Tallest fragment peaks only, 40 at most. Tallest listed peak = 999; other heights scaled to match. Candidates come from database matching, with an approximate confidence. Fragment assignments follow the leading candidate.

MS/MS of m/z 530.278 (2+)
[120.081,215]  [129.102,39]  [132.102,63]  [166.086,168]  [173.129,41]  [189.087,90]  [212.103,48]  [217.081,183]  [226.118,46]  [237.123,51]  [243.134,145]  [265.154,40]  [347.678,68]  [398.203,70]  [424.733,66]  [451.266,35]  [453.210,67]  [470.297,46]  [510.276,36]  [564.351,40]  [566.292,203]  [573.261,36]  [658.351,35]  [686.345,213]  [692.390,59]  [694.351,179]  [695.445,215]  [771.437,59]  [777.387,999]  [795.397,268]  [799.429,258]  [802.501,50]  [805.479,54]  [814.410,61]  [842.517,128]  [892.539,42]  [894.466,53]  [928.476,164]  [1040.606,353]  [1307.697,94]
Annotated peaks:
mz,ion
166.086,y1
265.154,y2
453.210,b4
566.292,b5
694.351,b6
347.678,b6^2
795.397,b7
398.203,b7^2
894.466,b8
777.387,b7-H2O
120.081,imm F
Best candidate: HLSDIQTVF
Reliability: confident, 99%
Modifications: none
Elemental formula: C48H74N12O15
Bond coverage: 5 of 8
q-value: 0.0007
Source protein: Semaphorin-3C (SEMA3C, Q99985)
Observed mass: 1058.541 Da
Probable second peptide in the scan: SEFPKPQIL (2+, m/z 529.80): y1 132.102, b2 217.081, y4 470.297, b6 686.345, y6 695.445, b7 814.410, y7 842.517

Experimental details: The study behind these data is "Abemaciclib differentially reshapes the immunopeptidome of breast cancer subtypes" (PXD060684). The sample under study is from Homo sapiens. The peptides under study were measured in the absence of a protease digestion step. These spectra were measured on LTQ FT.